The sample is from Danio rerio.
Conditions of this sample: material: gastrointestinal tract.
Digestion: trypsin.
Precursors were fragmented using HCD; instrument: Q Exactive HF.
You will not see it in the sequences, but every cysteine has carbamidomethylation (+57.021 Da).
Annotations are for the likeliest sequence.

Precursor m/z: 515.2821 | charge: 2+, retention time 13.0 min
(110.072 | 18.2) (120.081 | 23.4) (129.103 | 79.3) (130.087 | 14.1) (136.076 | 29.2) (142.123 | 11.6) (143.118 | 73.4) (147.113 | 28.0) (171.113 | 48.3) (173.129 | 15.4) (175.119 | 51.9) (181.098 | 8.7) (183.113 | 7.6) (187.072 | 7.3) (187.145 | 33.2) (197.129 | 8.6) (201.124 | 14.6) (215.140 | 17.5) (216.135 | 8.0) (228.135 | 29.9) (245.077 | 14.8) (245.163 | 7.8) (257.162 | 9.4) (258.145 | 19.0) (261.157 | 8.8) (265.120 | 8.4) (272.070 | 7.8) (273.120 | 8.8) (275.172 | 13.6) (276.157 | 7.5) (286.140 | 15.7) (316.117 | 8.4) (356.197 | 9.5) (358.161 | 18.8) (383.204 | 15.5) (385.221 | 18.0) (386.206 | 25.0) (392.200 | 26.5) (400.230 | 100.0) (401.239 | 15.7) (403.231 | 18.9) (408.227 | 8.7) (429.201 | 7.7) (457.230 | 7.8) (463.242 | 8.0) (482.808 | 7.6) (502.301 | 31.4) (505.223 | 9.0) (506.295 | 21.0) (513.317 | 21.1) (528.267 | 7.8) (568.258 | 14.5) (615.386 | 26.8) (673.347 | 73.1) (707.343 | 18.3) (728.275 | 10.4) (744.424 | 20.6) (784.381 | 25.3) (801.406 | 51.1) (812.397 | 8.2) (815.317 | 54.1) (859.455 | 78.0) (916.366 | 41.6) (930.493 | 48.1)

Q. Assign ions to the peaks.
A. 147.113 (y1 +K), 275.172 (y2 +Q), 403.231 (y3 +Q), 502.301 (y4 +V), 615.386 (y5 +L), 744.424 (y6 +E), 859.455 (y7 +D), 930.493 (y8 +A), 171.113 (b2 +VA), 286.140 (b3 +D), 528.267 (b5 +EL), 129.103 (y1-H2O), 130.087 (y1-NH3), 257.162 (y2-H2O), 385.221 (y3-H2O), 386.206 (y3-NH3), 143.118 (a2), 258.145 (a3), 316.117 (internal-ADE), 358.161 (internal-DEL), 429.201 (internal-ADEL), 457.230 (internal-DELV)

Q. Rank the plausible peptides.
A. VADELVQQK
ID confidence: very strong, 99%
Another precursor seems to contribute: ITSCCFGGK [z=2] - 215.140 (b2), 261.157 (y3), 408.227 (y4), 568.258 (y5), 815.317 (y7), 916.366 (y8)